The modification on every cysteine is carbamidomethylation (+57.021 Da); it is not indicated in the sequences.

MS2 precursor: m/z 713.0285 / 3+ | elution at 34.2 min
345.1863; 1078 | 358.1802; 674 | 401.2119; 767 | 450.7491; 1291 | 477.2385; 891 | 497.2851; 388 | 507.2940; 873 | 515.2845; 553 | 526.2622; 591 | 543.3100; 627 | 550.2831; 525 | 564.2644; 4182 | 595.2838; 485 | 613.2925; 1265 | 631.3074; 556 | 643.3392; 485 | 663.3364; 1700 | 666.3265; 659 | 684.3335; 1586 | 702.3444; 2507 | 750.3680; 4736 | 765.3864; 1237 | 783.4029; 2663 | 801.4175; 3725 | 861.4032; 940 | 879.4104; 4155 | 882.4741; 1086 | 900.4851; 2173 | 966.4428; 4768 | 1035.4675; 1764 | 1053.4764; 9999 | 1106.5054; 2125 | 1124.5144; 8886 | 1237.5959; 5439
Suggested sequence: ASQASSVAVVLASSESVSNESK
Reliability: 0.99
Next best: n/a
Molecular formula: C87H149N25O37
Theoretical neutral mass: 2136.0546 Da
Explained intensity: 86%
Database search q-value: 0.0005
Measured neutral mass: 2136.064 Da
Peak labels: 477.2385: y4 | 564.2644: y5 | 663.3364: y6 | 750.3680: y7 | 879.4104: y8 | 966.4428: y9 | 1053.4764: y10 | 1124.5144: y11 | 1237.5959: y12 | 631.3074: b7 | 702.3444: b8 | 801.4175: b9 | 900.4851: b10 | 861.4032: y8-18 | 1035.4675: y10-18 | 1106.5054: y11-18 | 613.2925: b7-18 | 684.3335: b8-18 | 783.4029: b9-18 | 882.4741: b10-18

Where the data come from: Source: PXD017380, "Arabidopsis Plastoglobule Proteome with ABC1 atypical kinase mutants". Sample organism: Arabidopsis thaliana. Digestion protease: trypsin. Instrument: Q Exactive.